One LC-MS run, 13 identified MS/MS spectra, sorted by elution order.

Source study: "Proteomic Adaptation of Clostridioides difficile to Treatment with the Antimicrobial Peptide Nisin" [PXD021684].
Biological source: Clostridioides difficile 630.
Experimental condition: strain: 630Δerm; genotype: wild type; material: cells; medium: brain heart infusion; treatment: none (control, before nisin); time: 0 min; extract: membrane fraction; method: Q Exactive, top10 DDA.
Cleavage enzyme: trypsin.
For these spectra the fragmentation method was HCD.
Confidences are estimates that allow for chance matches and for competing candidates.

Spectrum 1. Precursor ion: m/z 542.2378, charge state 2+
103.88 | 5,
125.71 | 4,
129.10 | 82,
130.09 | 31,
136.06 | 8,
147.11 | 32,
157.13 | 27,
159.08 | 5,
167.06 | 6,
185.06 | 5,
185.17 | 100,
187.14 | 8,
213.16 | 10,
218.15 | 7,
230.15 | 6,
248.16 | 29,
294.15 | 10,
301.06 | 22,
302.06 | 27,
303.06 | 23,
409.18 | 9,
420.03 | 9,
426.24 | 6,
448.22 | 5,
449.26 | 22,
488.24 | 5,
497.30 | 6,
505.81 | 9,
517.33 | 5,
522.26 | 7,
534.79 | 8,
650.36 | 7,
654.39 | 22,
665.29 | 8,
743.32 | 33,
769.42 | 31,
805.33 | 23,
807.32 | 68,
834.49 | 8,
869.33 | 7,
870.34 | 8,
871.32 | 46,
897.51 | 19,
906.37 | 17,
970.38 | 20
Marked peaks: 147.11 -> y1 +K, 294.15 -> y2 +M(ox), 871.32 -> y7, 970.38 -> y8 +V, 213.16 -> b2 +LV, 129.10 -> y1-H2O, 130.09 -> y1-NH3, 230.15 -> y2-CH4SO, 448.22 -> y4-CH4SO, 807.32 -> y7-CH4SO, 185.17 -> a2
Rank 1: LVDEDM(ox)AM(ox)K
How sure: very high, 98%
PTMs: oxidation on M6 and oxidation on M8 | Source protein: Membrane protein (CD630_20560, Q188C6) | Observed mass: 1082.461 Da | Residues the ladder does not order: D3-A7

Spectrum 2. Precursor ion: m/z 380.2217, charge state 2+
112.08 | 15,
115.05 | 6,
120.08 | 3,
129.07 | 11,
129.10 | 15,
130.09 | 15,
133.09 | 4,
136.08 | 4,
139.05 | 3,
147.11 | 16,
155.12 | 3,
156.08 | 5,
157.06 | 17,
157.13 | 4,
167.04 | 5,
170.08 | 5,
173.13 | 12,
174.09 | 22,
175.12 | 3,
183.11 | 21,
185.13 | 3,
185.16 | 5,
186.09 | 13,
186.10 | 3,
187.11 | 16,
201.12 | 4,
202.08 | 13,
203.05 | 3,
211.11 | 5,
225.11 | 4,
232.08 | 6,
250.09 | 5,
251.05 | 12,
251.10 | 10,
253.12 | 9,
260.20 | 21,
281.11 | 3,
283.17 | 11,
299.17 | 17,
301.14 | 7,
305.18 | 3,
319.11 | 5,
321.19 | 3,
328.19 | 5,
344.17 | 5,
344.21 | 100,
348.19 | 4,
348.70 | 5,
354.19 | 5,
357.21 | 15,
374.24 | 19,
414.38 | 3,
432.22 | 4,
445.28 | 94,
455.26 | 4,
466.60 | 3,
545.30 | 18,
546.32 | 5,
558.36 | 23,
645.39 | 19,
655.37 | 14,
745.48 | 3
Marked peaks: 147.11 -> y1 +K, 260.20 -> y2 +L, 374.24 -> y3 +N, 445.28 -> y4 +A, 558.36 -> y5 +L, 645.39 -> y6 +S, 202.08 -> b2 +NS, 129.10 -> y1-H2O, 130.09 -> y1-NH3, 357.21 -> y3-NH3, 174.09 -> a2, 299.17 -> internal LAN
Rank 1: NSLANLK
How sure: very high, 99%
PTMs: none | Source protein: ABC-type transport system, permease (CD630_15270, Q18C46) | Observed mass: 758.429 Da | Residues the ladder does not order: none

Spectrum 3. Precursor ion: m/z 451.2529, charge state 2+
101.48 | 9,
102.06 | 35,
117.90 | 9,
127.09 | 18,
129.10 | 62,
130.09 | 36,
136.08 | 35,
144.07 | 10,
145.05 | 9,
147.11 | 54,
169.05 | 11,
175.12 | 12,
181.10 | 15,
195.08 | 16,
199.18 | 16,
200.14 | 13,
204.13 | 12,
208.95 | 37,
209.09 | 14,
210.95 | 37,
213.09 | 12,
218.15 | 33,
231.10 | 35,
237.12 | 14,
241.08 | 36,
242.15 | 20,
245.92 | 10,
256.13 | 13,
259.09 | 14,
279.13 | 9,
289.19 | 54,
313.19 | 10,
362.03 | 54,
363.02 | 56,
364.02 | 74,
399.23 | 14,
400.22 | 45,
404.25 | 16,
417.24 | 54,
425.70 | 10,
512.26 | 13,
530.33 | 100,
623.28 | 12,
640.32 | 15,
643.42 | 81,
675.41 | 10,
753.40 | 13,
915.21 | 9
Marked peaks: 147.11 -> y1 +K, 218.15 -> y2 +A, 289.19 -> y3 +A, 417.24 -> y4 +Q, 530.33 -> y5 +I, 643.42 -> y6 +I, 259.09 -> b2 +EE, 129.10 -> y1-H2O, 130.09 -> y1-NH3, 200.14 -> y2-H2O, 399.23 -> y4-H2O, 400.22 -> y4-NH3, 241.08 -> b2-H2O, 102.06 -> a1, 231.10 -> a2, 242.15 -> internal IQ, 313.19 -> internal IQA
Rank 1: EEIIQAAK
How sure: very high, 99%
PTMs: none | Source protein: ABC-type transport system, multidrug-family ATP-binding/permease protein (CD630_28170, Q183Q0) | Observed mass: 900.491 Da | Residues the ladder does not order: none

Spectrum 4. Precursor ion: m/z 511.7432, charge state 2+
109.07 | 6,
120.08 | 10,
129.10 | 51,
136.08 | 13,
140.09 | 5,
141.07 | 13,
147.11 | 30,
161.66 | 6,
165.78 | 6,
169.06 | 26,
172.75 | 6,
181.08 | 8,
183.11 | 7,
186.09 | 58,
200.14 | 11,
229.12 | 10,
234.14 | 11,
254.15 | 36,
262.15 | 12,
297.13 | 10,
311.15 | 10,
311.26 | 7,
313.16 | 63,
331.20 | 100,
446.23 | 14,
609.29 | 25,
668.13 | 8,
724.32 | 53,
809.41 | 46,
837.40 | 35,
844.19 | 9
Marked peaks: 147.11 -> y1 +K, 234.14 -> y2 +S, 331.20 -> y3 +P, 446.23 -> y4 +D, 609.29 -> y5 +Y, 724.32 -> y6 +D, 837.40 -> y7 +I, 186.09 -> b2 +AN, 129.10 -> y1-H2O, 169.06 -> b2-NH3, 229.12 -> internal ID, 136.08 -> immonium Y
Rank 1: ANIDYDPSK
How sure: very high, 99%
PTMs: none | Source protein: Copper-exporting P-type ATPase (CD630_21150, Q185Q4) | Observed mass: 1021.472 Da | Residues the ladder does not order: A1-N2

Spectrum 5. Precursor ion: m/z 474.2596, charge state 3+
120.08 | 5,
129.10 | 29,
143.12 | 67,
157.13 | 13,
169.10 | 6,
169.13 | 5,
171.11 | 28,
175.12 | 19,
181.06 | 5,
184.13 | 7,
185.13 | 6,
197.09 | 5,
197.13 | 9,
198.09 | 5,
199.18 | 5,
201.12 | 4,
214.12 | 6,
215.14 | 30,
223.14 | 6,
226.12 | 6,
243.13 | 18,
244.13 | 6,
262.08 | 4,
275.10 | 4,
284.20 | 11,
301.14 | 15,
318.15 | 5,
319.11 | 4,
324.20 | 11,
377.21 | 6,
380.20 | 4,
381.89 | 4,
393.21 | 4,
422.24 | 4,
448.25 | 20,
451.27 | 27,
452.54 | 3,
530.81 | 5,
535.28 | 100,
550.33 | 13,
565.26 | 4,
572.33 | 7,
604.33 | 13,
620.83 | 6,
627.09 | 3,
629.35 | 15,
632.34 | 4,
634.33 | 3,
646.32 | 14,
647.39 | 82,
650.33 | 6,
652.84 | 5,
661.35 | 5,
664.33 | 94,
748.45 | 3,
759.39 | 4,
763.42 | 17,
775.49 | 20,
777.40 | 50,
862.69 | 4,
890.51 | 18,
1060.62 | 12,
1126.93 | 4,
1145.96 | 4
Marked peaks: 175.12 -> y1 +R, 451.27 -> y3 +YI, 550.33 -> y4 +V, 647.39 -> y5 +P, 324.20 -> y5^2, 775.49 -> y6 +K, 890.51 -> y7 +D, 1060.62 -> y9 +GL, 530.81 -> y9^2, 604.33 -> y10^2 +M(ox), 661.35 -> y11^2 +N, 214.12 -> b2 +VN, 572.33 -> y10-CH4SO^2, 629.35 -> y11-CH4SO^2, 652.84 -> y11-NH3^2, 197.09 -> b2-NH3, 318.15 -> internal M(ox)GL, 319.11 -> internal NM(ox)G
Rank 1: VNM(ox)GLDKPVYIR
How sure: very high, 99%
PTMs: oxidation on M3 | Source protein: ABC-type transport system, oligopeptide-family permease protein (appB, Q183A7) | Observed mass: 1419.757 Da | Residues the ladder does not order: G4-L5, Y10-I11
Another precursor seems to contribute: GLLESATTR (2+), giving 171.11 -> b2, 284.20 -> b3, 377.21 -> y3, 448.25 -> y4, 535.28 -> y5, 664.33 -> y6

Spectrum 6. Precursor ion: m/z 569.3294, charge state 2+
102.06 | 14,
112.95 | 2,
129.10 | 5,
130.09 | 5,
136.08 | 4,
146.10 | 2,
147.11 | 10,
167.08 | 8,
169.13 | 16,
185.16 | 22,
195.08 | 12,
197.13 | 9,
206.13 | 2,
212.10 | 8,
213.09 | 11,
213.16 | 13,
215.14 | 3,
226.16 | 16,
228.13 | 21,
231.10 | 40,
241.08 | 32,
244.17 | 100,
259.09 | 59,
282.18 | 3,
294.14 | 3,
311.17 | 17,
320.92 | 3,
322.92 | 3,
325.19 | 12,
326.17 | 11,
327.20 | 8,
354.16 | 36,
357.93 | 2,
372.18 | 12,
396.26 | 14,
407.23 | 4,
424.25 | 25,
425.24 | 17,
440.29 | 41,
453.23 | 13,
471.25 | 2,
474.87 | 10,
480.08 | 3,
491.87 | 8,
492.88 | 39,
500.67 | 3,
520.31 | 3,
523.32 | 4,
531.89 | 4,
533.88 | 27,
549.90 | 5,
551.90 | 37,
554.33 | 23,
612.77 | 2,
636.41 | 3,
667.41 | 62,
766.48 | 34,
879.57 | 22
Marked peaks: 147.11 -> y1 +K, 244.17 -> y2 +P, 440.29 -> y4 +PV, 554.33 -> y5 +N, 667.41 -> y6 +L, 766.48 -> y7 +V, 879.57 -> y8 +L, 259.09 -> b2 +EE, 372.18 -> b3 +L, 129.10 -> y1-H2O, 130.09 -> y1-NH3, 226.16 -> y2-H2O, 241.08 -> b2-H2O, 354.16 -> b3-H2O, 453.23 -> b4-H2O, 102.06 -> a1, 231.10 -> a2, 169.13 -> internal PV-CO, 185.16 -> internal LV-CO, 197.13 -> internal PV, 212.10 -> internal NP, 213.16 -> internal LV, 228.13 -> internal LN, 311.17 -> internal NPV, 325.19 -> internal LNP, 327.20 -> internal VLN, 424.25 -> internal VLNP
Rank 1: EELVLNPVPK
How sure: very high, 99%
PTMs: none | Source protein: Cytosine permease (CD630_27380, Q183H3) | Observed mass: 1136.644 Da | Residues the ladder does not order: P7-V8

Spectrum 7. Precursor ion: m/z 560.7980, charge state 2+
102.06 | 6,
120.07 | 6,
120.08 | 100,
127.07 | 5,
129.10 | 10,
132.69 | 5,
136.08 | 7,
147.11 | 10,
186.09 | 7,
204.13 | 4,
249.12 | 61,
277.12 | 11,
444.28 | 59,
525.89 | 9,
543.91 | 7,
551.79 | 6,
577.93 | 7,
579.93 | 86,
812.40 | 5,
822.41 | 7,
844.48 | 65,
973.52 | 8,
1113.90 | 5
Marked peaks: 147.11 -> y1 +K, 444.28 -> y4 +PSL, 844.48 -> y8, 973.52 -> y9 +E, 277.12 -> b2 +FE, 129.10 -> y1-H2O, 249.12 -> a2, 551.79 -> parent-H2O^2, 102.06 -> immonium E, 120.08 -> immonium F
Rank 1: FEGETLPSLK
How sure: high, 90%
PTMs: none | Source protein: Aminotransferase (CD630_36640, Q181R8) | Observed mass: 1119.581 Da | Residues the ladder does not order: G3-L6, P7-L9

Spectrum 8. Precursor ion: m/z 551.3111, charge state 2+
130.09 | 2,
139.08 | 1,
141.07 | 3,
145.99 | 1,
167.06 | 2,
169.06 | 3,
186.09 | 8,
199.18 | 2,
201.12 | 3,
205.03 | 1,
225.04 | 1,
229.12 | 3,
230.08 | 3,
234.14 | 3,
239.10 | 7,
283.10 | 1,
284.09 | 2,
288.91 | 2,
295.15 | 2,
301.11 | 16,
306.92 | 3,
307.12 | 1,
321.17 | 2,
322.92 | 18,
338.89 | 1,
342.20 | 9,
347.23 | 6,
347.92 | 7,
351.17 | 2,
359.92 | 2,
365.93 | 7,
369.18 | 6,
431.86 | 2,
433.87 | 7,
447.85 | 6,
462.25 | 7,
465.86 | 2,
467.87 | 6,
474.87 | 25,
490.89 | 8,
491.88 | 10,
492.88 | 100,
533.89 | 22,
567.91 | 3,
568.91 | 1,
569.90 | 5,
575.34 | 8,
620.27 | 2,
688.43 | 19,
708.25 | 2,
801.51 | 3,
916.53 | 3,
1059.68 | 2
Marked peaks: 234.14 -> y2 +SK, 347.23 -> y3 +L, 462.25 -> y4 +D, 575.34 -> y5 +I, 688.43 -> y6 +I, 801.51 -> y7 +I, 916.53 -> y8 +D, 186.09 -> b2 +AN, 301.11 -> b3 +D, 130.09 -> y1-NH3, 169.06 -> b2-NH3, 283.10 -> b3-H2O, 284.09 -> b3-NH3, 342.20 -> internal DII
Rank 1: ANDIIIDLSK
How sure: very high, 99%
PTMs: none | Source protein: Serine/threonine protein kinase (CD630_21480, Q185T5) | Observed mass: 1100.608 Da | Residues the ladder does not order: A1-N2, S9-K10

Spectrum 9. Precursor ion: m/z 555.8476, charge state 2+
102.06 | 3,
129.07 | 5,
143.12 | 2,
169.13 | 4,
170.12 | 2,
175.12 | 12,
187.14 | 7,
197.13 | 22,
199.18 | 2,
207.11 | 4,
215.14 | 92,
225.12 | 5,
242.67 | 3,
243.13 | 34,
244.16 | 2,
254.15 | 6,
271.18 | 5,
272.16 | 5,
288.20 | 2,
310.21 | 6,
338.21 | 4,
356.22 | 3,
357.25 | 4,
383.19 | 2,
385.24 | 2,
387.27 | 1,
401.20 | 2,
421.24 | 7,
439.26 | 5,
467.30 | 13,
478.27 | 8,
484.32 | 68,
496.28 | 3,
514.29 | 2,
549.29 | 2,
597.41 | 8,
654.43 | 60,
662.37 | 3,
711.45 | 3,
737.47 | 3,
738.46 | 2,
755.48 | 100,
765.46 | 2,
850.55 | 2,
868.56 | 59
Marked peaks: 175.12 -> y1 +R, 288.20 -> y2 +I, 387.27 -> y3 +V, 484.32 -> y4 +P, 597.41 -> y5 +I, 654.43 -> y6 +G, 755.48 -> y7 +T, 868.56 -> y8 +I, 243.13 -> b2 +EI, 356.22 -> b3 +I, 514.29 -> b5 +TG, 271.18 -> y2-NH3, 467.30 -> y4-NH3, 737.47 -> y7-H2O, 850.55 -> y8-H2O, 225.12 -> b2-H2O, 338.21 -> b3-H2O, 439.26 -> b4-H2O, 496.28 -> b5-H2O, 102.06 -> a1, 215.14 -> a2, 169.13 -> internal PV-CO, 197.13 -> internal PV, 254.15 -> internal ITG-H2O, 272.16 -> internal ITG, 310.21 -> internal IPV, 385.24 -> internal IITG
Rank 1: EIITGIPVIR
How sure: very high, 99%
PTMs: none | Source protein: ABC-type transport system, multidrug-family ATP-binding/permease (CD630_22110, Q186A1) | Observed mass: 1109.681 Da | Residues the ladder does not order: E1-I2

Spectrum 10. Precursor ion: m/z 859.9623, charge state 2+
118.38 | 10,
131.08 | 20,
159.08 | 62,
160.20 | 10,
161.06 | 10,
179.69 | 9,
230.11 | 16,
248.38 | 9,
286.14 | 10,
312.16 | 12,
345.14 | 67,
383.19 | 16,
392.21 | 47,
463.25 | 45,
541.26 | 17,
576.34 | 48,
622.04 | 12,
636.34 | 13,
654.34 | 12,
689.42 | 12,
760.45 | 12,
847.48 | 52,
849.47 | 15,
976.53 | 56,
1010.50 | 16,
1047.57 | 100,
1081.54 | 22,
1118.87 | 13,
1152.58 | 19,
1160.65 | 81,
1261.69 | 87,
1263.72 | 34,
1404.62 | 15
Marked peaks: 392.21 -> y4, 463.25 -> y5 +A, 576.34 -> y6 +L, 689.42 -> y7 +L, 760.45 -> y8 +A, 847.48 -> y9 +S, 976.53 -> y10 +E, 1047.57 -> y11 +A, 1160.65 -> y12 +L, 1261.69 -> y13 +T, 159.08 -> b2 +SA, 230.11 -> b3 +A, 345.14 -> b4 +D, 541.26 -> b6-H2O, 654.34 -> b7-H2O, 131.08 -> a2
Rank 1: SAADLTLAESALLAGSTK
How sure: very high, 99%
PTMs: none | Source protein: Penicillin-binding protein 1A (CD630_07810, Q189X7) | Observed mass: 1717.910 Da | Residues the ladder does not order: S1-A2, G15-K18

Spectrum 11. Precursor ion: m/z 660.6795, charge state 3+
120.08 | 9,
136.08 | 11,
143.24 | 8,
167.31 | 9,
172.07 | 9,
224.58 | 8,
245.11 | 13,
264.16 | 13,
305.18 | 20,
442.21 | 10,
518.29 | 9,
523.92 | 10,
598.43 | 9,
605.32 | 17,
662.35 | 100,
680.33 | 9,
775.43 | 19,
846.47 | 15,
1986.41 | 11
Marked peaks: 305.18 -> y3 +TGK, 518.29 -> y6 +GGV, 605.32 -> y7 +S, 662.35 -> y8 +G, 775.43 -> y9 +I, 846.47 -> y10 +A, 172.07 -> b2 +GN, 136.08 -> immonium Y
Rank 1: GNYQVMQSLIAIGSGGVTGK
How sure: high, 90%
PTMs: none | Source protein: Rod shape-determining protein MrdB (mrdB, Q18B10) | Observed mass: 1979.017 Da | Residues the ladder does not order: G1-N2, Y3-I10, G15-V17, T18-K20

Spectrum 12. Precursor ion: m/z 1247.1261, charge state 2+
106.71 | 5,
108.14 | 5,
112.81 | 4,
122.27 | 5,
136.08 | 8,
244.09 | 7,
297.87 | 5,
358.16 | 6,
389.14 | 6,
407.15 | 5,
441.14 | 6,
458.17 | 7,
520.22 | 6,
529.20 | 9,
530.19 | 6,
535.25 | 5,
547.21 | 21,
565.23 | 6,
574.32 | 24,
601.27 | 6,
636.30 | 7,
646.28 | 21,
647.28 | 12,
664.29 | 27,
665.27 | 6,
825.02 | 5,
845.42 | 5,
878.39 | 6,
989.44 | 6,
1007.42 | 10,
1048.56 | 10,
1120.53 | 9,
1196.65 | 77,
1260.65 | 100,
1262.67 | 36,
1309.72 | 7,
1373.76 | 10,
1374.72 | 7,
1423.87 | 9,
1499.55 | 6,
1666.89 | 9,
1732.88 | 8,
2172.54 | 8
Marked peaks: 574.32 -> y5, 1048.56 -> y9, 1260.65 -> y11 +PD, 1373.76 -> y12 +I, 244.09 -> b2 +EN, 407.15 -> b3 +Y, 565.23 -> b5 +SA, 664.29 -> b6 +V, 878.39 -> b8 +VD, 1007.42 -> b9 +E, 1120.53 -> b10 +L, 1196.65 -> y11-CH4SO, 1666.89 -> y15-CH4SO, 389.14 -> b3-H2O, 547.21 -> b5-H2O, 646.28 -> b6-H2O, 647.28 -> b6-NH3, 636.30 -> a6, 358.16 -> internal DEL, 136.08 -> immonium Y
Rank 1: ENYSAVVDELIPDLM(ox)TLGEIQK
How sure: high, 90%
PTMs: oxidation on M15 | Source protein: Flagellar biosynthesis protein FlhA (flhA, Q18CZ8) | Observed mass: 2492.238 Da | Residues the ladder does not order: E1-N2, S4-A5, V7-D8, P12-D13, L14-L17, G18-K22

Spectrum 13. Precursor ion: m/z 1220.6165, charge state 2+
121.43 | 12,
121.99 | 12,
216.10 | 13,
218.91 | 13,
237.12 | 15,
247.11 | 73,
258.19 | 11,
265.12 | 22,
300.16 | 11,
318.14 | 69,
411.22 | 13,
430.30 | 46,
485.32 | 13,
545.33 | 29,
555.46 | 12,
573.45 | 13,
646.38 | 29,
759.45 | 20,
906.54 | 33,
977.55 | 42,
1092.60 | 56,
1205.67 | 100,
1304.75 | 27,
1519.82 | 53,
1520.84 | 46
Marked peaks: 430.30 -> y4, 545.33 -> y5 +D, 646.38 -> y6 +T, 759.45 -> y7 +L, 906.54 -> y8 +F, 977.55 -> y9 +A, 1092.60 -> y10 +D, 1205.67 -> y11 +I, 1304.75 -> y12 +V, 1519.82 -> y14 +SQ, 265.12 -> b2 +YT, 247.11 -> b2-H2O, 318.14 -> b3-H2O, 237.12 -> a2, 216.10 -> internal SQ, 300.16 -> internal ALD
Rank 1: YTALDNNESQVIDAFLTDGLIK
How sure: very high, 99%
PTMs: none | Source protein: ABC-type transport system, glycine betaine/carnitine/choline permease (opuCC, Q18A95) | Observed mass: 2439.218 Da | Residues the ladder does not order: Y1-T2, A3-E8, S9-Q10, G19-K22